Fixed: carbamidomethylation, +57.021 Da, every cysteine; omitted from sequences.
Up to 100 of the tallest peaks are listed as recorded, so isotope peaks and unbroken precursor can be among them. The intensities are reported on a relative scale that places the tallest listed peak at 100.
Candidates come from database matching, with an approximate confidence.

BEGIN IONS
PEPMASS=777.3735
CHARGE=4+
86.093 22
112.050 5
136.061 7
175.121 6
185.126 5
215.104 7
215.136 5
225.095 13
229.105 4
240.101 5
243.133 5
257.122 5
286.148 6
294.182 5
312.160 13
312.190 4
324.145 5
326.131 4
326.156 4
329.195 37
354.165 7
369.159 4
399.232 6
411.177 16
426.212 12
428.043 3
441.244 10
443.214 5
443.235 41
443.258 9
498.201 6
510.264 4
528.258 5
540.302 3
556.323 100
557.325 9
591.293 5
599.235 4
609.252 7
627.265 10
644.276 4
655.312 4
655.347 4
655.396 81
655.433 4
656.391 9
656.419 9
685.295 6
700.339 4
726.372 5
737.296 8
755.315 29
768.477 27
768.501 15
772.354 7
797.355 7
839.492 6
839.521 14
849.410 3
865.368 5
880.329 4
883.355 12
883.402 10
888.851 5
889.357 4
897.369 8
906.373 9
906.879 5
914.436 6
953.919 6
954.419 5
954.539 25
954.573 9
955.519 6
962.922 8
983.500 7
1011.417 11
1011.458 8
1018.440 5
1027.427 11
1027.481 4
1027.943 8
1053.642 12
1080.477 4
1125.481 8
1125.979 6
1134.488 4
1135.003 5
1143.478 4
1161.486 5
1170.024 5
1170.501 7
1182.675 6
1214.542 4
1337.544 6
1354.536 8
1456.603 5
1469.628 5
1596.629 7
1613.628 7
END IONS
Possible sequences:
1. SHWSEQQQNNDN[Deamidated]GSPTLEVDALVLNPGR - 90%
2. SHWSEQQQNN[Deamidated]DNGSPTLEVDALVLNPGR - 5%
PTMs: deamidation on N12
Chemical formula: C130H200N40O49
Calculated monoisotopic mass: 3105.4388 Da
Precursor error: +8.4 ppm
Cleavages seen: 21 of 27
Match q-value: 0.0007
Protein match: Transcriptional regulatory protein CpxR (cpxR, P0AE89)
Protein positions: 118-145
What each peak is under the best match:
mz,ion
175.121,y1
329.195,y3
443.235,y4
556.323,y5
655.396,y6
768.477,y7
839.521,y8
954.539,y9
1182.675,y11
225.095,b2
411.177,b3
498.201,b4
627.265,b5
755.315,b6
883.355,b7
1011.417,b8
1125.481,b9
1354.536,b11
1613.628,b14
906.373,b16^2+
962.922,b17^2+
1027.427,b18^2+
1134.488,b20^2+
426.212,y4-NH3
609.252,b5-H2O
737.296,b6-H2O
369.159,b6-H2O^2+
865.368,b7-H2O
1337.544,b11-NH3
1596.629,b14-NH3
897.369,b16-H2O^2+
953.919,b17-H2O^2+
1018.440,b18-H2O^2+
1161.486,b21-NH3^2+
215.104,internal-VD
243.133,internal-LE
324.145,internal-HW
540.302,internal-PTLEV
557.325,y5 13C
906.879,b16^2+ 13C
954.419,b17-H2O^2+ 13C

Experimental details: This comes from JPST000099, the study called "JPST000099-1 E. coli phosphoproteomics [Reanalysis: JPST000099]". The sample is from Escherichia coli. Sample details: extract: phosphopeptide enrichment. The protease here was trypsin. Recorded on TripleTOF 5600.